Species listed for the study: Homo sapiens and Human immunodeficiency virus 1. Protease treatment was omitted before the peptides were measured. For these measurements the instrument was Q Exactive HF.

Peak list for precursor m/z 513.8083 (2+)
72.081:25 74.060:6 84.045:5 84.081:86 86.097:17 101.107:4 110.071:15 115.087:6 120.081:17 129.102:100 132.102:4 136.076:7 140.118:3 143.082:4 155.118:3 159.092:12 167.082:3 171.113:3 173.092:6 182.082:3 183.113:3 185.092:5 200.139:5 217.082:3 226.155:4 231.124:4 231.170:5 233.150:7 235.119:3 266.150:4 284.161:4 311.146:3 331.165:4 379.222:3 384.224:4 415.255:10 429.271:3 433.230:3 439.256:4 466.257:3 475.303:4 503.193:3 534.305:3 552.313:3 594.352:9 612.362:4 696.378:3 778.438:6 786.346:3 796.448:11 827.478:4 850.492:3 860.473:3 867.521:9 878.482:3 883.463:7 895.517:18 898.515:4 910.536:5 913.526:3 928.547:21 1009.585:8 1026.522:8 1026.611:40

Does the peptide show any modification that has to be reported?
No, nothing to report.

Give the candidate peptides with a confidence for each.
KAFKHPSVL
Conf.: 0.99

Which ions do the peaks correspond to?
132.102 [y1], 231.170 [y2], 415.255 [y4], 552.313 [y5], 827.478 [y7], 898.515 [y8], 200.139 [b2], 475.303 [b4], 612.362 [b5], 796.448 [b7], 895.517 [b8], 534.305 [y5-H2O], 183.113 [b2-NH3], 594.352 [b5-H2O], 778.438 [b7-H2O], 878.482 [b8-NH3], 439.256 [b8-H2O++], 101.107 [a1], 867.521 [a8], 1026.611 [prec], 266.150 [PSV-H2O internal], 284.161 [PSV internal], 72.081 [Imm-V], 84.081 [Imm-K-NH3], 86.097 [Imm-L/I], 110.071 [Imm-H], 120.081 [Imm-F]

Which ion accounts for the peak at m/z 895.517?
m/z 895.517 is labelled b8, which refers to the first 8 residues (KAFKHPSV), charge 1+.

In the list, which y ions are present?
y1, y2, y4, y5, y7 and y8.

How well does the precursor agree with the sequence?
A theoretical m/z of 513.8084 puts the error at -0.1 ppm.